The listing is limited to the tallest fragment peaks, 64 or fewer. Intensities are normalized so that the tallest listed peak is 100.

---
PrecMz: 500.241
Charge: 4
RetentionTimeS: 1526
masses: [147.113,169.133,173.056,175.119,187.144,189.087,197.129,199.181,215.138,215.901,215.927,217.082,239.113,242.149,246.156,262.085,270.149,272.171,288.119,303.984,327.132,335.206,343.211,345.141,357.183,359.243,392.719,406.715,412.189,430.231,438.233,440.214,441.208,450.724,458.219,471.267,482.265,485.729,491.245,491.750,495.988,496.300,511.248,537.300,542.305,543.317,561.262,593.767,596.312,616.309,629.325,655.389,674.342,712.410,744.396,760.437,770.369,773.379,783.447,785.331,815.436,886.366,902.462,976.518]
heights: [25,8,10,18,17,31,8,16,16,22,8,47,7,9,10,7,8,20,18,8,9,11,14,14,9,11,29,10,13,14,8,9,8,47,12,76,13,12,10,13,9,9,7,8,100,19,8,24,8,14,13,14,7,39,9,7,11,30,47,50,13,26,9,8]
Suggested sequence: DGTRK[Carboxymethyl]PVTDAENC[Carbamidomethyl]HLAR
Estimated confidence: 35%
Could also be: none of these, 65%
Measured neutral mass: 1996.935 Da
Peaks accounted for: 175.119 y1, 246.156 y2, 359.243 y3, 496.300 y4, 770.369 y6, 485.729 y8^2+, 593.767 y10^2+, 173.056 b2, 616.309 b5, 357.183 b6^2+, 406.715 b7^2+, 441.208 y7-H2O^2+, 412.189 b4-H2O, 495.988 parent-NH3^4+

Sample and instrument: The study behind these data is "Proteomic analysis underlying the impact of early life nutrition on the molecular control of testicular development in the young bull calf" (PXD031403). Organism: Bos taurus. The sample: material: testes parenchyma. The digestion used trypsin. The mass spectrometer used was Q Exactive, with HCD as the fragmentation method.